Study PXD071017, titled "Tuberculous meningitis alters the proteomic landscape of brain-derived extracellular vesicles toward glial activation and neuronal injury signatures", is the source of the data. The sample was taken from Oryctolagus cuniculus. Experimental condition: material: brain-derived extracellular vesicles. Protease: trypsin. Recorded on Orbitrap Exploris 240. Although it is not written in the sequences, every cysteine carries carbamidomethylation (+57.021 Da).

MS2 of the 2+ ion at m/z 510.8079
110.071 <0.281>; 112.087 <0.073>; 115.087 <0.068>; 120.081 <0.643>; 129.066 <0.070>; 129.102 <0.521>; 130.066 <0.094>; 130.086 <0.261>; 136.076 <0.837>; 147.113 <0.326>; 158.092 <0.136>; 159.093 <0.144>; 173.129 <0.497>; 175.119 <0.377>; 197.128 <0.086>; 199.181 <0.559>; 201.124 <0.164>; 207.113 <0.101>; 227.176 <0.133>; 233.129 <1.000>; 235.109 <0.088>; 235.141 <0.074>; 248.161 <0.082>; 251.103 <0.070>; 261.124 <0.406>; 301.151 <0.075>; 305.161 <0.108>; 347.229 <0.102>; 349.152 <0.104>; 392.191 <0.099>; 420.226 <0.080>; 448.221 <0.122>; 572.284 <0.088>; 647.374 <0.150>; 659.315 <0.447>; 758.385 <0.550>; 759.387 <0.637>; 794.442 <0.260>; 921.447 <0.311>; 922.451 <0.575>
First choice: LLFSNVVTK - very high
Mods: none | Theoretical neutral mass: 1019.6015 Da | Bonds covered: 5 of 8 | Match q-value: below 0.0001 | Protein's organism: Oryctolagus cuniculus | Measured neutral mass: 1019.601 Da | Order taken from the database: S4-V6
Matched peaks: 147.113 is y1; 248.161 is y2; 347.229 is y3; 647.374 is y6; 794.442 is y7; 227.176 is b2; 129.102 is y1-18; 130.086 is y1-17; 199.181 is a2; 301.151 is internal SNV; 349.152 is internal FSN; 448.221 is internal FSNV; 120.081 is Imm-F